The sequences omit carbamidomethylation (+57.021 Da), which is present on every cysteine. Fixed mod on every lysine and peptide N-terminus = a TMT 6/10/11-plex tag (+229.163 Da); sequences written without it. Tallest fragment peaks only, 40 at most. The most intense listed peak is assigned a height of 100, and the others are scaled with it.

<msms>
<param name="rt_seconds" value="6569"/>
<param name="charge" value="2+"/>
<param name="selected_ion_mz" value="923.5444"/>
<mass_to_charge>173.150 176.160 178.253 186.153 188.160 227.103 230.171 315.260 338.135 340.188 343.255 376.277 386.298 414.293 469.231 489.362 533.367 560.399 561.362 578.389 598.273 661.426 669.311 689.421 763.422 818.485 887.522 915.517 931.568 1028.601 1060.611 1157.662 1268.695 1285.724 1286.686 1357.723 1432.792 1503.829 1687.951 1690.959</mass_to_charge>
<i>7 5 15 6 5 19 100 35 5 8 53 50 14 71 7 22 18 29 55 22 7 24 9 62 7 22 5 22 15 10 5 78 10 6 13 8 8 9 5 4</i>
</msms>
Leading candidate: LAFQPEIEEALK (99%)
PTMs: only the fixed ones
Calculated mass: 1845.0653 Da
Bonds covered: 10 of 11
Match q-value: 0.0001
Protein's organism: Desulfitobacterium hafniense
Stretches of unproven order: none
What each peak is: 227.103 [int. PE], 230.171 [tag ion], 315.260 [a1+], 340.188 [int. PEI], 343.255 [b1+], 376.277 [y1+], 386.298 [a2+], 414.293 [b2+], 469.231 [int. PEIE], 489.362 [y2+], 533.367 [a3+], 560.399 [y3+], 561.362 [b3+], 598.273 [int. PEIEE], 661.426 [a4+], 669.311 [int. PEIEEA], 689.421 [b4+], 818.485 [y5+], 887.522 [a6+], 915.517 [b6+], 931.568 [y6+], 1028.601 [b7+], 1060.611 [y7+], 1285.724 [y9+], 1286.686 [b9+], 1357.723 [b10+], 1432.792 [y10+], 1503.829 [y11+]

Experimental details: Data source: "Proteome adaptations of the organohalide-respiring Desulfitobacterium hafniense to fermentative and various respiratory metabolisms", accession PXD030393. Biological source: Desulfitobacterium hafniense DCB-2. Conditions of this sample: strain: DCB-2; material: cells; extract: OFF-Gel peptide fraction; fraction: 01. For digestion, trypsin was used. The spectra come from Orbitrap Fusion Lumos, and fragmentation was by HCD.